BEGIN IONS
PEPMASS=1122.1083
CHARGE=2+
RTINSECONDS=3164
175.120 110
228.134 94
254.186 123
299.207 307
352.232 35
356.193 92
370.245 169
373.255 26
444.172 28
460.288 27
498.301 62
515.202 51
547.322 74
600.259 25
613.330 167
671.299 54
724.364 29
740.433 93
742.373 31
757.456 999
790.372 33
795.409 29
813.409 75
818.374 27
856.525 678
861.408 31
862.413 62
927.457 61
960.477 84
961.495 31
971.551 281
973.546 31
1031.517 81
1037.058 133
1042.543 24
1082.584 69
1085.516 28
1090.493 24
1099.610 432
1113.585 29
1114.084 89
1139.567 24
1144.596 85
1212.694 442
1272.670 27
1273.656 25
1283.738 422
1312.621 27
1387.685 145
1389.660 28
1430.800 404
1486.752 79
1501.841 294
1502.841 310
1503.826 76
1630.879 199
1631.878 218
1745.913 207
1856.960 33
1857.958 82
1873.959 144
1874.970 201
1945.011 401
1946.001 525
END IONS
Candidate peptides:
- [Carbamidomethyl]-IKAQDEAFALQDVPLSSVVR (likely)
- IK[Carbamidomethyl]AQDEAFALQDVPLSSVVR (unlikely)
The peaks do not settle the modification site.
Protein match: Large ribosomal subunit protein uL11m (MRPL11, Q9Y3B7); Location: 123-142; Species: Homo sapiens; Neutral mass: 2242.202 Da
Peak assignments under the best match: 175.12 [y1], 299.21 [b2], 352.23 [b3-H2O], 370.25 [b3], 373.26 [y3], 444.17 [internal AQDE], 460.29 [y4], 498.30 [b4], 547.32 [y5], 613.33 [b5], 724.36 [b6-H2O], 740.43 [y7-NH3], 742.37 [b6], 757.46 [y7], 813.41 [b7], 856.53 [y8], 960.48 [b8], 971.55 [y9], 1031.52 [b9], 1037.06 [y19^2], 1082.58 [y10-NH3], 1099.61 [y10], 1113.59 [p-NH3^2], 1144.60 [b10], 1212.69 [y11], 1272.67 [b11], 1283.74 [y12], 1387.69 [b12], 1430.80 [y13], 1486.75 [b13], 1501.84 [y14], 1502.84 [y14 isotope], 1630.88 [y15], 1631.88 [y15 isotope], 1745.91 [y16], 1873.96 [y17], 1874.97 [y17 isotope], 1945.01 [y18], 1946.00 [y18 isotope]

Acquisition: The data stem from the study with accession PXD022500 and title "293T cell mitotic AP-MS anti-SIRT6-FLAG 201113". Derived from Homo sapiens. Sample details: strain: HEK293T; material: cells; treatment: paclitaxel (mitotic arrest); time: mitosis; medium: DMEM with 10% fetal bovine serum; extract: anti-FLAG immunoprecipitation, in-gel digest. Enzyme used for proteolysis: trypsin. Tandem mass spectra were obtained on Q Exactive HF by means of HCD fragmentation.